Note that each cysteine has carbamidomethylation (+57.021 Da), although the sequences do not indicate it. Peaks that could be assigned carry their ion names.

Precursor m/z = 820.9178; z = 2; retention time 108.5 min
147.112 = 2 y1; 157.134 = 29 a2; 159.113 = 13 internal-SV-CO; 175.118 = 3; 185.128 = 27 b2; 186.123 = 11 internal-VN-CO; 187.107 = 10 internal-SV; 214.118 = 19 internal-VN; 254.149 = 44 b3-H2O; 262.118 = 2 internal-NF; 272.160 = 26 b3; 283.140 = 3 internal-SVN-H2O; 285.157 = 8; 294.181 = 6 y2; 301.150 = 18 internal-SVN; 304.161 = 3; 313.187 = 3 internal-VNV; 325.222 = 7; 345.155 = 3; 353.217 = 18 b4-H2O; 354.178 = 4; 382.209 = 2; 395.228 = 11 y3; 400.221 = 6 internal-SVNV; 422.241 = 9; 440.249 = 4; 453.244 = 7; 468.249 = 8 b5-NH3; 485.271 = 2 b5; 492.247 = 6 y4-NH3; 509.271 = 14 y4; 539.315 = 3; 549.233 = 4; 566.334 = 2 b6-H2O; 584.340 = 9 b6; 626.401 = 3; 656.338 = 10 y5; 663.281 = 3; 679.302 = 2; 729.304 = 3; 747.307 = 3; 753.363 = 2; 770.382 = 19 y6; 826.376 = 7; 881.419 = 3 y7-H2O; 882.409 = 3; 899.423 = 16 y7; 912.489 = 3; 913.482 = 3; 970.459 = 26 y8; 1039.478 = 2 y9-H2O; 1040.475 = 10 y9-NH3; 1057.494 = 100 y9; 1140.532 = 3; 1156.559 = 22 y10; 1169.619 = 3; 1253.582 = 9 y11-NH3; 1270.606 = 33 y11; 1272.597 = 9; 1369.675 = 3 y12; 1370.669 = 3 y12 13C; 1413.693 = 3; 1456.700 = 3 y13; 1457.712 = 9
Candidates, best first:
1. ALSVNVSAENFNTFK	firm
Modified residues: none | Mass error: +0.3 ppm | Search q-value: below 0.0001 | Taxon: Bdellovibrio bacteriovorus | Residues whose order the peaks leave open: A1-L2

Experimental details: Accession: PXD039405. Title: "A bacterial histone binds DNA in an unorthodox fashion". Conditions of this sample: organism: Bdellovibrio bacteriovorus; material: cells; extract: whole cell extract; method: Q Exactive, HCD, 120 min gradient. Digestion of the proteins employed trypsin. Fragmentation used: HCD.